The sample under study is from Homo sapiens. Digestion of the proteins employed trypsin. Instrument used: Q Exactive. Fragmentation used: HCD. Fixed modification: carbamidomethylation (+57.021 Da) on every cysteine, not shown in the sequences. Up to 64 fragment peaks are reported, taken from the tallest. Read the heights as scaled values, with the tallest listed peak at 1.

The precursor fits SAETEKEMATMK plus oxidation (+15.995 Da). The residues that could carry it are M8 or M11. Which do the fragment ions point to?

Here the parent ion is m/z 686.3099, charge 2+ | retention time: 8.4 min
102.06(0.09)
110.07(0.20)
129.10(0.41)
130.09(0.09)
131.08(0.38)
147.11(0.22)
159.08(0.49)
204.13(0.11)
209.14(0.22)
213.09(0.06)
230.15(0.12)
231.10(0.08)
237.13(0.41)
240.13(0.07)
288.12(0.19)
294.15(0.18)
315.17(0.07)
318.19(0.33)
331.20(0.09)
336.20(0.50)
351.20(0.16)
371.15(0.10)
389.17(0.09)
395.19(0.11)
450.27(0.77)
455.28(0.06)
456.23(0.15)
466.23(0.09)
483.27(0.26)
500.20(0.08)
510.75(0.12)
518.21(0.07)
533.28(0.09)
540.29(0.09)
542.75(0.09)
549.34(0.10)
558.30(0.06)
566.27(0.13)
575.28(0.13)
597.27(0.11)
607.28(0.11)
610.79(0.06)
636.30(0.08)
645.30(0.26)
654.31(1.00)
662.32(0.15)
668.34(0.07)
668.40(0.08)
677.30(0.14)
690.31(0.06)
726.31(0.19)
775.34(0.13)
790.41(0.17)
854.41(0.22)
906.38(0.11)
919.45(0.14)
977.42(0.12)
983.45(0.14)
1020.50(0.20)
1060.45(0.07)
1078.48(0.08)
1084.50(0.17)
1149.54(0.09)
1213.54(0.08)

Putting the modification on M11 matches y2 at 294.15, b8 at 906.38 and b9 at 977.42; putting it on M8 does not. Answer: M11 (SAETEKEMATM(ox)K).

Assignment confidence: high
Ions assigned: immonium E at 102.06; y1-H2O at 129.10; y1-NH3 at 130.09; a2 at 131.08; y1 at 147.11; b2 at 159.08; y2-CH4SO at 230.15; b3 at 288.12; y2 at 294.15; y3-CH4SO at 331.20; b4-H2O at 371.15; b4 at 389.17; y3 at 395.19; y4 at 466.23; b5-H2O at 500.20; y9-CH4SO^2 at 510.75; b5 at 518.21; y5-CH4SO at 533.28; y9^2 at 542.75; y10-CH4SO^2 at 575.28; y5 at 597.27; y10^2 at 607.28; precursor-CH4SO^2 at 654.31; y6-CH4SO at 662.32; precursor-H2O^2 at 677.30; y6 at 726.31; b7 at 775.34; y7-CH4SO at 790.41; y7 at 854.41; b8 at 906.38; y8-CH4SO at 919.45; b9 at 977.42; y8 at 983.45; y9-CH4SO at 1020.50; b10 at 1078.48; y9 at 1084.50; y10-CH4SO at 1149.54; y10 at 1213.54